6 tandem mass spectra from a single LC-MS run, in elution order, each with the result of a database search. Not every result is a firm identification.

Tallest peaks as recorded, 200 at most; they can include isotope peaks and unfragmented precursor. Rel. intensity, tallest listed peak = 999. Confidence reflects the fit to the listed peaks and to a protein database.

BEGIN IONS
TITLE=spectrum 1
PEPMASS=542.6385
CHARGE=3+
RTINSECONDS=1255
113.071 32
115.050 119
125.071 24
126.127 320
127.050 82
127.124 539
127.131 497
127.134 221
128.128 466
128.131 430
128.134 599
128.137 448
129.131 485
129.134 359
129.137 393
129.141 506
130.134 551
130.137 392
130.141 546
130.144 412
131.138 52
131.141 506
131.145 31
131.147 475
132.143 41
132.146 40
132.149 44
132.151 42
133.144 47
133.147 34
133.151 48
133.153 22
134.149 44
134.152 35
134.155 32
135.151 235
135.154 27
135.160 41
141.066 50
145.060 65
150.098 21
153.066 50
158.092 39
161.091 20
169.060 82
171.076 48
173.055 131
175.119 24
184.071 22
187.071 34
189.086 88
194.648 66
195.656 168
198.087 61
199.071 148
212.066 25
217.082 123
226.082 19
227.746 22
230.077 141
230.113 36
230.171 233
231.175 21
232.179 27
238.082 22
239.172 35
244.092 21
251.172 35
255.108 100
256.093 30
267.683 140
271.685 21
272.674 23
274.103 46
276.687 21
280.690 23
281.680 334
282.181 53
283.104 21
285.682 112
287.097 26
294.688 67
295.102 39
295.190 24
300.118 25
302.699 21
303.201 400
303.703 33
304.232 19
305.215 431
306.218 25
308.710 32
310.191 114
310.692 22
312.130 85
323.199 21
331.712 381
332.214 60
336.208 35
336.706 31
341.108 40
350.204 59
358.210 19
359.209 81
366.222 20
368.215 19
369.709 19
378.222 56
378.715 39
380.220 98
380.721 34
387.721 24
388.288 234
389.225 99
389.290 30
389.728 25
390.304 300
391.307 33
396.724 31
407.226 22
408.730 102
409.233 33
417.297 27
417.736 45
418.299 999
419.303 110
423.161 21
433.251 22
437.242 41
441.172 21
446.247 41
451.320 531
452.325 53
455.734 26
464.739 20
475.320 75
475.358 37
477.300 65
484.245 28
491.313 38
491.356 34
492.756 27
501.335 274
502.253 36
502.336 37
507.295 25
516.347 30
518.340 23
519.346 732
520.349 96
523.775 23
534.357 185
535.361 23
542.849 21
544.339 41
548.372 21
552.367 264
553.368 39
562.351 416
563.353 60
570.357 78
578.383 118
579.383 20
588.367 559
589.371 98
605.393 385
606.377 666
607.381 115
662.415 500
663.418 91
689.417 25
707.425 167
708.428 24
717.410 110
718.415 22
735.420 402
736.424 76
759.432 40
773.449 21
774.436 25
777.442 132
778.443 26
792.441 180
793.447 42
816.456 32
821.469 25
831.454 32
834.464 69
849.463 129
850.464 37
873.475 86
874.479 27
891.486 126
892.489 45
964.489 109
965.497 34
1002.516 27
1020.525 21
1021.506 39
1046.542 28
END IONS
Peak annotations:
115.050 int(GG)
126.127 reporter
127.124 reporter
127.131 reporter
127.134 reporter
128.128 reporter
128.131 reporter
128.134 reporter
128.137 reporter
129.131 reporter
129.134 reporter
129.137 reporter
129.141 reporter
130.134 reporter
130.137 reporter
130.141 reporter
130.144 reporter
131.138 reporter
131.141 reporter
131.145 reporter
131.147 reporter
132.143 reporter
132.146 reporter
132.149 reporter
132.151 reporter
133.144 reporter
133.147 reporter
133.151 reporter
133.153 reporter
134.149 reporter
134.152 reporter
134.155 reporter
135.151 reporter
135.154 reporter
135.160 reporter
145.060 int(GD-CO)
161.091 int(TS-CO)
169.060 int(EG-H2O)
171.076 int(TS-H2O)
173.055 int(GD)
187.071 int(EG)
189.086 int(TS)
199.071 int(SE-H2O)
217.082 int(SE)
226.082 int(EGG-H2O)
230.077 int(GGD)
244.092 int(EGG)
256.093 int(SEG-H2O)
267.683 y2^2+
274.103 int(SEG)
287.097 int(GGDG)
294.688 y3-NH3^2+
295.190 y3-NH3^2+ isotope
303.201 y3^2+
303.703 y3^2+ isotope
305.215 cleaved tag
306.218 cleaved tag isotope
323.199 y4-NH3^2+
331.712 y4^2+
332.214 y4^2+ isotope
380.220 y5-H2O^2+
380.721 y5-H2O^2+ isotope
389.225 y5^2+
389.728 y5^2+ isotope
390.304 a1
391.307 a1 isotope
408.730 y6-H2O^2+
409.233 y6-H2O^2+ isotope
417.736 y6^2+
418.299 b1
419.303 b1 isotope
437.242 y7-H2O^2+
446.247 y7^2+
451.320 y1
452.325 y1 isotope
491.356 a2
501.335 b2-H2O
502.253 y8-NH3^2+
502.336 b2-H2O isotope
516.347 y2-H2O
519.346 b2
520.349 b2 isotope
534.357 y2
535.361 y2 isotope
578.383 a3
579.383 a3 isotope
588.367 b3-H2O
589.371 b3-H2O isotope
605.393 y3
606.377 b3
607.381 b3 isotope
662.415 y4
663.418 y4 isotope
707.425 a4
708.428 a4 isotope
717.410 b4-H2O
718.415 b4-H2O isotope
735.420 b4
736.424 b4 isotope
759.432 y5-H2O
774.436 b5-H2O
777.442 y5
778.443 y5 isotope
792.441 b5
793.447 b5 isotope
816.456 y6-H2O
821.469 a6
831.454 b6-H2O
834.464 y6
849.463 b6
850.464 b6 isotope
873.475 y7-H2O
874.479 y7-H2O isotope
891.486 y7
892.489 y7 isotope
964.489 b7
965.497 b7 isotope
1002.516 y8-H2O
1020.525 y8
1021.506 b8
Peptide: (tmtpro)-ITSEGGDGAT(-h2o)K(tmtpro) (probable)
Protein match: Neurofilament medium polypeptide (NEFM, P07197)
Organism: Homo sapiens
Order not shown by the fragments: none

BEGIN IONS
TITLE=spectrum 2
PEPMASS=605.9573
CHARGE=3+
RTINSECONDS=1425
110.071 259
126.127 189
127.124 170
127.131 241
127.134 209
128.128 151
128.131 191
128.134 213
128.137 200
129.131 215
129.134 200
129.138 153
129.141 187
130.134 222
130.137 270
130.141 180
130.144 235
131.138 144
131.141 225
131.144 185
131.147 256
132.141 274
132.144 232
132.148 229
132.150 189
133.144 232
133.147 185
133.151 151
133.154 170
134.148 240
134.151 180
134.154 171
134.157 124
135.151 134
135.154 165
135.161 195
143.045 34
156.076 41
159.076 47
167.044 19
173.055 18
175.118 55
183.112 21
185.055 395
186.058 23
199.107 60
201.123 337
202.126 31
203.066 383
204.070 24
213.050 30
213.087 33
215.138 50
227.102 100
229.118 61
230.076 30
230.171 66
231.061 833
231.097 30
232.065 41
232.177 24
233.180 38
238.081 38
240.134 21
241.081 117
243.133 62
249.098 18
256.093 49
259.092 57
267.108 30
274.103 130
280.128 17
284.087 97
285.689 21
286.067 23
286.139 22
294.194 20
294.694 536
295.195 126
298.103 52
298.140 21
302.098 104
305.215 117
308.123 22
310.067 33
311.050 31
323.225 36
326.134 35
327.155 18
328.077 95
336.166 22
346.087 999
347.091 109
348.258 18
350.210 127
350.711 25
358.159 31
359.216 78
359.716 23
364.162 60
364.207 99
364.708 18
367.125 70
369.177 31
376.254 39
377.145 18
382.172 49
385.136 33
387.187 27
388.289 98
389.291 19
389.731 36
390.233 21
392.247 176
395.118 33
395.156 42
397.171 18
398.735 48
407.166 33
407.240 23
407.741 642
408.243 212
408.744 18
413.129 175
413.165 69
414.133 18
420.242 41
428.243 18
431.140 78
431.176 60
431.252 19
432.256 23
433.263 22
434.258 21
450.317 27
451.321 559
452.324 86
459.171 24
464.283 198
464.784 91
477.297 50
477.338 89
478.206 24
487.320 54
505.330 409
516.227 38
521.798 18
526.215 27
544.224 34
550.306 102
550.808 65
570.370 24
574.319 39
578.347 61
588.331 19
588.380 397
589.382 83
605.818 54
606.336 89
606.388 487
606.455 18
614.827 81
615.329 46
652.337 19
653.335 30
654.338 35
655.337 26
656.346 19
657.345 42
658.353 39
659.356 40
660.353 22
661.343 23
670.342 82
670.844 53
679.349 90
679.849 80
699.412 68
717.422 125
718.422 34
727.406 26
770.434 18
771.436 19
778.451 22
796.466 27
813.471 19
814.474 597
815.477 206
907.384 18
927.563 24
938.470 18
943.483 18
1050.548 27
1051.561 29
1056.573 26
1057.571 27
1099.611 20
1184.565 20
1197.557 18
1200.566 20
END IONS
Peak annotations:
110.071 immonium H
126.127 reporter
127.124 reporter
127.131 reporter
127.134 reporter
128.128 reporter
128.131 reporter
128.134 reporter
128.137 reporter
129.131 reporter
129.134 reporter
129.138 reporter
129.141 reporter
130.134 reporter
130.137 reporter
130.141 reporter
130.144 reporter
131.138 reporter
131.141 reporter
131.144 reporter
131.147 reporter
132.141 reporter
132.144 reporter
132.148 reporter
132.150 reporter
133.144 reporter
133.147 reporter
133.151 reporter
133.154 reporter
134.148 reporter
134.151 reporter
134.154 reporter
134.157 reporter
135.151 reporter
135.154 reporter
135.161 reporter
173.055 int(GD)
199.107 int(PE-CO)
201.123 int(DI-CO)
202.126 int(DI-CO) isotope
203.066 a2
204.070 a2 isotope
213.050 b2-H2O
215.138 int(IE-CO)
227.102 int(PE)
229.118 int(DI)
231.061 b2
231.097 int(EE-CO)
232.065 b2 isotope
241.081 int(EE-H2O)
243.133 int(IE)
249.098 int(EH-H2O)
259.092 int(EE)
267.108 int(EH)
284.087 int(EGD-H2O)
286.139 int(GDL)
294.694 y2^2+
295.195 y2^2+ isotope
302.098 int(EGD)
305.215 cleaved tag
328.077 b3-H2O
346.087 b3
347.091 b3 isotope
350.210 y3-H2O^2+
350.711 y3-H2O^2+ isotope
358.159 int(DIE)
359.216 y3^2+
359.716 y3^2+ isotope
364.162 int(PEH)
398.735 y4-H2O^2+
407.741 y4^2+
408.243 y4^2+ isotope
408.744 y4^2+ 2nd isotope
431.140 int(EEGD)
431.176 a4
451.321 y1
452.324 y1 isotope
459.171 b4
464.283 y5^2+
464.784 y5^2+ isotope
521.798 y6^2+
550.306 y7^2+
550.808 y7^2+ isotope
570.370 y2-H2O
588.380 y2
589.382 y2 isotope
614.827 y8^2+
615.329 y8^2+ isotope
670.342 y9-H2O^2+
670.844 y9-H2O^2+ isotope
679.349 y9^2+
679.849 y9^2+ isotope
699.412 y3-H2O
717.422 y3
718.422 y3 isotope
796.466 y4-H2O
814.474 y4
815.477 y4 isotope
927.563 y5
1099.611 y7
Peptide: DDDIEEGDLPEHK(tmtpro) (confident)
Protein match: LRP chaperone MESD (MESD, Q14696)
Organism: Homo sapiens
Order not shown by the fragments: none

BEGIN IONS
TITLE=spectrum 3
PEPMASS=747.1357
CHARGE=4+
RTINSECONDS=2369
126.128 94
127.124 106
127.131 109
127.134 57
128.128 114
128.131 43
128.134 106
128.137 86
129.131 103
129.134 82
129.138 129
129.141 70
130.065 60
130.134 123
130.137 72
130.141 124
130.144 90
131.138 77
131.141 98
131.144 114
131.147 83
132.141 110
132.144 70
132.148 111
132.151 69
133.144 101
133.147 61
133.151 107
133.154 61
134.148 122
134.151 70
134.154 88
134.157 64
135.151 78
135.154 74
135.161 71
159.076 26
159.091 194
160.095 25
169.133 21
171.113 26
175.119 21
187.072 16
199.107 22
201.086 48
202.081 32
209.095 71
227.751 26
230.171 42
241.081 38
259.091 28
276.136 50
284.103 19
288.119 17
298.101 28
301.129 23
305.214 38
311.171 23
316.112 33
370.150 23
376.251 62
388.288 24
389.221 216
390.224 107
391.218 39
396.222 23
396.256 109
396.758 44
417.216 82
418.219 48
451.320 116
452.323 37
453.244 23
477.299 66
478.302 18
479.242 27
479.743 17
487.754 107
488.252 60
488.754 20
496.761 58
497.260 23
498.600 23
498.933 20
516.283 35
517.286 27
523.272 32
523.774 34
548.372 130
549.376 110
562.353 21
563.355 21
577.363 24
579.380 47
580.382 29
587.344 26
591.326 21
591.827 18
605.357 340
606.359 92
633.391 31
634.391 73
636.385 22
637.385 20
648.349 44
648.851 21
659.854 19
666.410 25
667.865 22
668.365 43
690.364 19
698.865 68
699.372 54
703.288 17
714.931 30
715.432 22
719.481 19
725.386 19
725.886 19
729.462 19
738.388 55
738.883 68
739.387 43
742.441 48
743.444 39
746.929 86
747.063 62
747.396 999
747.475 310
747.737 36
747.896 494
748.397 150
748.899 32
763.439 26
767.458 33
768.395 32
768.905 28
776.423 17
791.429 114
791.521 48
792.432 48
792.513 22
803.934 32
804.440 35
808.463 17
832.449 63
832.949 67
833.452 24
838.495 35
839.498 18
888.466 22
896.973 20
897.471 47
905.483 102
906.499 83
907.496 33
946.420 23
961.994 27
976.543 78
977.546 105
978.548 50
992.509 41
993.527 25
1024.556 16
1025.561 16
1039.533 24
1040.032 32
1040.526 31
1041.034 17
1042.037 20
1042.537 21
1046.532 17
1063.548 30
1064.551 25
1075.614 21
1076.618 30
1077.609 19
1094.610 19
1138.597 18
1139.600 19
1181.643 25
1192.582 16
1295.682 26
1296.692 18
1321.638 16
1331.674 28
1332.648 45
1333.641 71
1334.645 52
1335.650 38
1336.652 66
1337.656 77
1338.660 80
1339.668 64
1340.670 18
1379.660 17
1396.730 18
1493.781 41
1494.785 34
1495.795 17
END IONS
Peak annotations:
126.128 reporter
127.124 reporter
127.131 reporter
127.134 reporter
128.128 reporter
128.131 reporter
128.134 reporter
128.137 reporter
129.131 reporter
129.134 reporter
129.138 reporter
129.141 reporter
130.134 reporter
130.137 reporter
130.141 reporter
130.144 reporter
131.138 reporter
131.141 reporter
131.144 reporter
131.147 reporter
132.141 reporter
132.144 reporter
132.148 reporter
132.151 reporter
133.144 reporter
133.147 reporter
133.151 reporter
133.154 reporter
134.148 reporter
134.151 reporter
134.154 reporter
134.157 reporter
135.151 reporter
135.154 reporter
135.161 reporter
159.076 int(SA)
159.091 immonium W
160.095 immonium W isotope
171.113 int(GL)
187.072 int(EG)
199.107 int(PT)
201.086 int(AE)
202.081 int(NS)
241.081 int(EE-H2O)
259.091 int(EE)
288.119 int(SAE)
298.101 int(EEG-H2O)
301.129 int(WN)
305.214 cleaved tag
316.112 int(EEG)
376.251 b1
396.256 y4^2+
396.758 y4^2+ isotope
451.320 y1
452.323 y1 isotope
477.299 b2
478.302 b2 isotope
498.600 y11^3+
498.933 y11^3+ isotope
548.372 y2
549.376 y2 isotope
577.363 a3
587.344 b3-H2O
591.326 y8^2+
591.827 y8^2+ isotope
605.357 b3
606.359 b3 isotope
648.349 y9^2+
648.851 y9^2+ isotope
698.865 y10^2+
699.372 y10^2+ isotope
738.388 y11-H2O^2+
738.883 y11-NH3^2+
739.387 y11-NH3^2+ isotope
763.439 a4
791.429 b4
792.432 b4 isotope
803.934 y12^2+
804.440 y12^2+ isotope
832.449 y13^2+
832.949 y13^2+ isotope
833.452 y13^2+ 2nd isotope
896.973 y14^2+
897.471 y14^2+ isotope
905.483 b5
976.543 y6-NH3
977.546 y6-NH3 isotope
978.548 y6-NH3 2nd isotope
992.509 b6
1063.548 b7
1064.551 b7 isotope
1094.610 y7
1181.643 y8
1192.582 b8
1295.682 y9
1296.692 y9 isotope
1321.638 b9
1396.730 y10
1493.781 y11
1494.785 y11 isotope
1495.795 y11 2nd isotope
Peptide: (tmtpro)-ATQWNSAEEGLPTNSTSDSRPK(tmtpro) isolated at M+1 (confident)
Protein match: 1-phosphatidylinositol 3-phosphate 5-kinase (PIKFYVE, Q9Y2I7)
Organism: Homo sapiens
Order not shown by the fragments: T16-D18, S19-R20

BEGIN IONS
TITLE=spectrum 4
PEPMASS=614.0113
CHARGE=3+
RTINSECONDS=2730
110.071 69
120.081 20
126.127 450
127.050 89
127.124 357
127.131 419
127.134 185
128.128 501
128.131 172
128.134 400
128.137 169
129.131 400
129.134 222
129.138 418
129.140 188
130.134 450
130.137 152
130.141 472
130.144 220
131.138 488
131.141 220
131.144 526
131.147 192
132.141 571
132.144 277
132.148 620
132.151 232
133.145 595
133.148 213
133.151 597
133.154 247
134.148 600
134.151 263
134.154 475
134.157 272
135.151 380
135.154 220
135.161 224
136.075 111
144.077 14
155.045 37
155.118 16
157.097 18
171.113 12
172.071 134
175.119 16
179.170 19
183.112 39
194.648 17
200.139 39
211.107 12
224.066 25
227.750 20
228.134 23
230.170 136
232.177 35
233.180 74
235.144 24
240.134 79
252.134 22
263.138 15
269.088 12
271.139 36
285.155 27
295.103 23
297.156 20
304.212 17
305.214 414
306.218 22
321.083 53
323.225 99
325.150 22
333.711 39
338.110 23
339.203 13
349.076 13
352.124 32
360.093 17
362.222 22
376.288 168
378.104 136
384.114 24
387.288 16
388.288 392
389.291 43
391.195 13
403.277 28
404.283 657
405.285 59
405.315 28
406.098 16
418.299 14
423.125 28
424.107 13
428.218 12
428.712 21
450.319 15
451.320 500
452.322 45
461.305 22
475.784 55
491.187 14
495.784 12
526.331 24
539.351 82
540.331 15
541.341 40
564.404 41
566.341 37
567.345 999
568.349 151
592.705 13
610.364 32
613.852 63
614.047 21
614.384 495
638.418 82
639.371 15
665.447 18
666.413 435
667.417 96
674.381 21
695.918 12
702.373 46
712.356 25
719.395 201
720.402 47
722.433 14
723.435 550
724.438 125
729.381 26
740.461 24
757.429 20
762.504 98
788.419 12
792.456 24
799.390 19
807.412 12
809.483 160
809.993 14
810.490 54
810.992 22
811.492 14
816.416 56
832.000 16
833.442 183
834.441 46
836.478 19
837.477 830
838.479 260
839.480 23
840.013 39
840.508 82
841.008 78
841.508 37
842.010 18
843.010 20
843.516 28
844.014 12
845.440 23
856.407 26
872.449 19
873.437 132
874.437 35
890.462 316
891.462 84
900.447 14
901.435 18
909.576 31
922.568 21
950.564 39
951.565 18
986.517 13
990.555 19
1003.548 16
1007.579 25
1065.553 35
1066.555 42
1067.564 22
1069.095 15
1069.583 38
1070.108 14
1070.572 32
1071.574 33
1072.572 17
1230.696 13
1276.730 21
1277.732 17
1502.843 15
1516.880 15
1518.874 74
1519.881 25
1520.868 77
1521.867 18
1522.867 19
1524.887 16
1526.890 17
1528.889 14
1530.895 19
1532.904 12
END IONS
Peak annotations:
126.127 reporter
127.050 int(N(-nh3)G-CO)
127.124 reporter
127.131 reporter
127.134 reporter
128.128 reporter
128.131 reporter
128.134 reporter
128.137 reporter
129.131 reporter
129.134 reporter
129.138 reporter
129.140 reporter
130.134 reporter
130.137 reporter
130.141 reporter
130.144 reporter
131.138 reporter
131.141 reporter
131.144 reporter
131.147 reporter
132.141 reporter
132.144 reporter
132.148 reporter
132.151 reporter
133.145 reporter
133.148 reporter
133.151 reporter
133.154 reporter
134.148 reporter
134.151 reporter
134.154 reporter
134.157 reporter
135.151 reporter
135.154 reporter
135.161 reporter
136.075 immonium Y
144.077 int(GN-CO)
155.045 int(N(-nh3)G)
157.097 int(VG)
171.113 int(LG)
172.071 int(GN)
200.139 int(NL-CO)
228.134 int(NL)
235.144 int(YV-CO)
263.138 int(YV)
269.088 int(GNN(-nh3))
271.139 int(VGN)
285.155 int(GNL)
305.214 cleaved tag
306.218 cleaved tag isotope
376.288 a1
404.283 b1
405.285 b1 isotope
451.320 y1
452.322 y1 isotope
539.351 a2
567.345 b2
568.349 b2 isotope
638.418 a3
666.413 b3
667.417 b3 isotope
702.373 y4-NH3
719.395 y4
720.402 y4 isotope
723.435 b4
724.438 b4 isotope
809.483 a5
810.490 a5 isotope
811.492 a5 2nd isotope
816.416 y5-NH3
833.442 y5
834.441 y5 isotope
837.477 b5
838.479 b5 isotope
839.480 b5 2nd isotope
873.437 y6-NH3
874.437 y6-NH3 isotope
890.462 y6
891.462 y6 isotope
922.568 a6
950.564 b6
951.565 b6 isotope
986.517 y7-NH3
990.555 b7-NH3
1003.548 y7
1007.579 b7
Peptide: (tmtpro)-VYVGNLGNN(-nh3)GNK(tmtpro) (possible); or (tmtpro)-VYVGNLGNNGN(-nh3)K(tmtpro) (unlikely)
The doubt is over which residue is modified.

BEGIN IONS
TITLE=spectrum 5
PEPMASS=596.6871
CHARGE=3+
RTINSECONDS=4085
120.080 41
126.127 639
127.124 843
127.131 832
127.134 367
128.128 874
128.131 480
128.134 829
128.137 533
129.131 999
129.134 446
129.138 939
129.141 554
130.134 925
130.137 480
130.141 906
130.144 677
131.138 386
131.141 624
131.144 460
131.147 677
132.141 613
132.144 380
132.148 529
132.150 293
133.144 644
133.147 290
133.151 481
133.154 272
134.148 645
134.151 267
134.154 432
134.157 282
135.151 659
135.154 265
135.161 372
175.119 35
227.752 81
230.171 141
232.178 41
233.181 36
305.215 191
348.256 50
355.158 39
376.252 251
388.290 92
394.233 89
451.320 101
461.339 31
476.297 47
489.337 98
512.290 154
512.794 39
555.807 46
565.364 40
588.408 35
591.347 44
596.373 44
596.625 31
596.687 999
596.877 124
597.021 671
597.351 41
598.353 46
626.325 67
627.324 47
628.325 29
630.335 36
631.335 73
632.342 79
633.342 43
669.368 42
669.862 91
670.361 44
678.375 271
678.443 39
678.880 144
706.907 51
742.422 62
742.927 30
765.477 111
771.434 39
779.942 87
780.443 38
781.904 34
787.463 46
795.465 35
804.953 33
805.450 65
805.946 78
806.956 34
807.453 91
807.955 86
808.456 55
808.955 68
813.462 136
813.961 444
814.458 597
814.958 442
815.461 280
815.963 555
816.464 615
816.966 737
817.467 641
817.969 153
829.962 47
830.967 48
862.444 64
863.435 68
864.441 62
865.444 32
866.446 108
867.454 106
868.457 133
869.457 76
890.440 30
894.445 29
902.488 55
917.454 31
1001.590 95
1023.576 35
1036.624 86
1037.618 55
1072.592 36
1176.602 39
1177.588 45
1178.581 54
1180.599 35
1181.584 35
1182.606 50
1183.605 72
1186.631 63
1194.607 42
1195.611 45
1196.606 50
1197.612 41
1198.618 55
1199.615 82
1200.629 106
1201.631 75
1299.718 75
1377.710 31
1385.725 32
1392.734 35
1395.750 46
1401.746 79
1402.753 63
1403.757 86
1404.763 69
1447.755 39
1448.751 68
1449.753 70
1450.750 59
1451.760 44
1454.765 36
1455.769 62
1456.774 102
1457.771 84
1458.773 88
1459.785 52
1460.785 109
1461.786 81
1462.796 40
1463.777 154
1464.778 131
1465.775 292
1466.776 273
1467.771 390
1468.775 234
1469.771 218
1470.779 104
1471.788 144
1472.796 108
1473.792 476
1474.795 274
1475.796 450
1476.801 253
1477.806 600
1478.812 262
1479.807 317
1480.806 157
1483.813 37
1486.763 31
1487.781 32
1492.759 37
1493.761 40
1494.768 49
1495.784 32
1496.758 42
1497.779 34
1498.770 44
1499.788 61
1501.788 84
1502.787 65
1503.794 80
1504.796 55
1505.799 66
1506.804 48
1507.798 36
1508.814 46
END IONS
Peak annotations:
126.127 reporter
127.124 reporter
127.131 reporter
127.134 reporter
128.128 reporter
128.131 reporter
128.134 reporter
128.137 reporter
129.131 reporter
129.134 reporter
129.138 reporter
129.141 reporter
130.134 reporter
130.137 reporter
130.141 reporter
130.144 reporter
131.138 reporter
131.141 reporter
131.144 reporter
131.147 reporter
132.141 reporter
132.144 reporter
132.148 reporter
132.150 reporter
133.144 reporter
133.147 reporter
133.151 reporter
133.154 reporter
134.148 reporter
134.151 reporter
134.154 reporter
134.157 reporter
135.151 reporter
135.154 reporter
135.161 reporter
305.215 cleaved tag
348.256 a1
376.252 b1
451.320 y1
461.339 a2
489.337 b2
565.364 y2
596.687 p^3+
597.021 p^3+ isotope
597.351 p^3+ 2nd isotope
678.443 y3
706.907 y10^2+
765.477 y4
902.488 y5
1023.576 b7
1072.592 y7
1186.631 y8
1299.718 y9
Peptide: (tmtpro)-AILNGIDSINK(tmtpro) with a sodium ion in place of a proton (+21.982 Da); the site is not settled (possible)

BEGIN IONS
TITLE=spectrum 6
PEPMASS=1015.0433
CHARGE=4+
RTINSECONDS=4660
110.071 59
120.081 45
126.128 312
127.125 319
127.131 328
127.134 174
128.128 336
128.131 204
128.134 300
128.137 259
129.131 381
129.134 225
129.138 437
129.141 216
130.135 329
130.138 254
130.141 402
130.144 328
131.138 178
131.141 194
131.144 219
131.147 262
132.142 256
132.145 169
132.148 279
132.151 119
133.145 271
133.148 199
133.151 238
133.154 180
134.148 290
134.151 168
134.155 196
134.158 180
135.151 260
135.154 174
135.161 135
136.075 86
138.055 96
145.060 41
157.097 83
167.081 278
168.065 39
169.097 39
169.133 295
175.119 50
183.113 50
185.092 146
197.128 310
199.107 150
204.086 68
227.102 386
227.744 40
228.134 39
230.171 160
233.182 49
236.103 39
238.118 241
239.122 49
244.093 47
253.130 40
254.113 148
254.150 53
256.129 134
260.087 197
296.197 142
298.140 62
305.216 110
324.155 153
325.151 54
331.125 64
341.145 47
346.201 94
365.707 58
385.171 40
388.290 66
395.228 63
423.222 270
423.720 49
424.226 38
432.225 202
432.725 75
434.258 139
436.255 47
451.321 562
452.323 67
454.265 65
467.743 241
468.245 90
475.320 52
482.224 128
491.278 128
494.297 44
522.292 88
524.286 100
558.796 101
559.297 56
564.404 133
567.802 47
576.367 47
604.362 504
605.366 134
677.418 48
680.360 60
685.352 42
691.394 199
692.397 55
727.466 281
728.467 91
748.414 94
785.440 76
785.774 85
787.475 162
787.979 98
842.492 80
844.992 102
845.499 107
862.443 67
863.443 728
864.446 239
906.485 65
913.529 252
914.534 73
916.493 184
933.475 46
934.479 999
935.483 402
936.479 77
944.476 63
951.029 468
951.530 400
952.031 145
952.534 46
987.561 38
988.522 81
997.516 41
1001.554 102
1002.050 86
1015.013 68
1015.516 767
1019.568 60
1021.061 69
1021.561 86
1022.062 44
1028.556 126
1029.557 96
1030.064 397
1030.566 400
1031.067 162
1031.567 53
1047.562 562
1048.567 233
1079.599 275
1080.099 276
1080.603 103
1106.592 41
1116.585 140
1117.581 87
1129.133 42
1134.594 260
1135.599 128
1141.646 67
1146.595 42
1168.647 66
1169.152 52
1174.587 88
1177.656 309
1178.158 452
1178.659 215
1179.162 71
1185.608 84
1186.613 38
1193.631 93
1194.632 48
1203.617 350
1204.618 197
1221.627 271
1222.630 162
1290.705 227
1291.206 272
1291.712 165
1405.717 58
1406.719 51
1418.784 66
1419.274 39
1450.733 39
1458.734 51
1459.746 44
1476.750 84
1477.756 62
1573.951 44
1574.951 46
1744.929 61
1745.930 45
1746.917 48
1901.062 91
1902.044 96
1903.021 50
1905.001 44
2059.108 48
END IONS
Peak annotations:
126.128 reporter
127.125 reporter
127.131 reporter
127.134 reporter
128.128 reporter
128.131 reporter
128.134 reporter
128.137 reporter
129.131 reporter
129.134 reporter
129.138 reporter
129.141 reporter
130.135 reporter
130.138 reporter
130.141 reporter
130.144 reporter
131.138 reporter
131.141 reporter
131.144 reporter
131.147 reporter
132.142 reporter
132.145 reporter
132.148 reporter
132.151 reporter
133.145 reporter
133.148 reporter
133.151 reporter
133.154 reporter
134.148 reporter
134.151 reporter
134.155 reporter
134.158 reporter
135.151 reporter
135.154 reporter
135.161 reporter
136.075 immonium Y
145.060 int(SG)
157.097 int(VG)
167.081 int(SP-H2O)
169.097 int(AP)
169.133 int(PV-CO)
185.092 int(SP)
197.128 int(PV)
199.107 int(TP)
227.102 int(PE)
238.118 int(PSA-H2O)
239.122 int(PSA-H2O) isotope
244.093 int(GDA)
256.129 int(PSA)
260.087 int(SGD)
296.197 int(PVV)
298.140 int(APE)
305.216 cleaved tag
324.155 int(PEP)
331.125 int(SGDA)
385.171 int(SAPE)
423.222 int(PEPV)
424.226 int(PEPV) isotope
434.258 b1
451.321 y1
452.323 y1 isotope
454.265 int(PVVGT)
482.224 int(PSAPE)
491.278 b2
522.292 int(PEPVV)
564.404 y2
576.367 a3
604.362 b3
605.366 b3 isotope
691.394 b4
692.397 b4 isotope
727.466 y3
728.467 y3 isotope
748.414 b5
785.440 y16^3+
785.774 y16^3+ isotope
787.475 y8^2+
787.979 y8^2+ isotope
842.492 y4
844.992 y9^2+
845.499 y9^2+ isotope
863.443 b6
864.446 b6 isotope
906.485 a7
913.529 y5
914.534 y5 isotope
934.479 b7
935.483 b7 isotope
936.479 b7 2nd isotope
951.029 y11^2+
951.530 y11^2+ isotope
952.031 y11^2+ 2nd isotope
952.534 y11^2+ 3rd isotope
988.522 int(PDDK(tmtpro)LD)
1001.554 y12^2+
1002.050 y12^2+ isotope
1019.568 a8
1021.061 y13-H2O^2+
1021.561 y13-H2O^2+ isotope
1022.062 y13-H2O^2+ 2nd isotope
1028.556 y6
1029.557 y6 isotope
1030.064 y13^2+
1030.566 y13^2+ isotope
1031.067 y13^2+ 2nd isotope
1031.567 y13^2+ 3rd isotope
1047.562 b8
1048.567 b8 isotope
1079.599 y14^2+
1080.099 y14^2+ isotope
1080.603 y14^2+ 2nd isotope
1116.585 b9-H2O
1117.581 b9-H2O isotope
1129.133 y15^2+
1134.594 b9
1135.599 b9 isotope
1141.646 y7
1168.647 y16-H2O^2+
1169.152 y16-H2O^2+ isotope
1177.656 y16^2+
1178.158 y16^2+ isotope
1178.659 y16^2+ 2nd isotope
1179.162 y16^2+ 3rd isotope
1193.631 a10
1194.632 a10 isotope
1203.617 b10-H2O
1204.618 b10-H2O isotope
1221.627 b10
1222.630 b10 isotope
1290.705 y18^2+
1291.206 y18^2+ isotope
1291.712 y18^2+ 2nd isotope
1405.717 b12
1406.719 b12 isotope
1458.734 b13-H2O
1459.746 b13-H2O isotope
1476.750 b13
1477.756 b13 isotope
1573.951 y8
1574.951 y8 isotope
1901.062 y11
2059.108 y13
Peptide: (tmtpro)-EGLSGDALSSPSAPEPVVGTPDDK(tmtpro)LDADYIK(tmtpro) isolated at M+1 (confident)
Protein match: SEC14-like protein 1 (SEC14L1, Q92503)
Organism: Homo sapiens
Order not shown by the fragments: P11-S12, P14-E15, P21-D22

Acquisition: Biological source: Homo sapiens. The sample: material: cells. The protease used was trypsin. The fragmentation method was HCD.